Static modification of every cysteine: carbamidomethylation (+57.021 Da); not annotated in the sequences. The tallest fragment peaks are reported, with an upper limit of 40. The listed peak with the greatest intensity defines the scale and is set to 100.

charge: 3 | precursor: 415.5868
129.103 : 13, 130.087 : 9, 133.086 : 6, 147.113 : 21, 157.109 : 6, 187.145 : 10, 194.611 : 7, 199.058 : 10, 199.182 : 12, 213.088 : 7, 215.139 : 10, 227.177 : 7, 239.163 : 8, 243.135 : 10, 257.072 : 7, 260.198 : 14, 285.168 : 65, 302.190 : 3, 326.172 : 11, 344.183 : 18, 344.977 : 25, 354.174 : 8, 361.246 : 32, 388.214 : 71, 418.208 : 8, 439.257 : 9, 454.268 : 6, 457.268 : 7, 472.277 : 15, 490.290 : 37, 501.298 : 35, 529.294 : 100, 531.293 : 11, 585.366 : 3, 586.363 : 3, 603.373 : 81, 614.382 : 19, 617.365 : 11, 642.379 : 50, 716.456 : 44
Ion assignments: 147.113 is y(1) | 260.198 is y(2) | 361.246 is y(3) | 490.290 is y(4) | 603.373 is y(5) | 302.190 is y(5)^2 | 716.456 is y(6) | 285.168 is b(2) | 529.294 is b(4) | 642.379 is b(5) | 129.103 is y(1)-H2O | 130.087 is y(1)-NH3 | 472.277 is y(4)-H2O | 585.366 is y(5)-H2O | 388.214 is a(3) | 501.298 is a(4) | 614.382 is a(5) | 187.145 is internal TL-CO | 199.182 is internal LL-CO | 215.139 is internal TL | 227.177 is internal LL | 243.135 is internal LE | 326.172 is internal LET-H2O | 344.183 is internal LET | 457.268 is internal LLET
Possible peptides:
1. RQMLLLETLK | 99%
Mods: none
Elemental formula: C55H101N15O15S
Error: +5.1 ppm
Explained intensity: 84%
Protein's organism: Homo sapiens
Measured neutral mass: 1243.739 Da
Order not fixed by the main ion series: R1-Q2, M3-L4

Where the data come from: The sample comes from Homo sapiens. Peptides were generated by digestion with trypsin. Ions fragmented via HCD.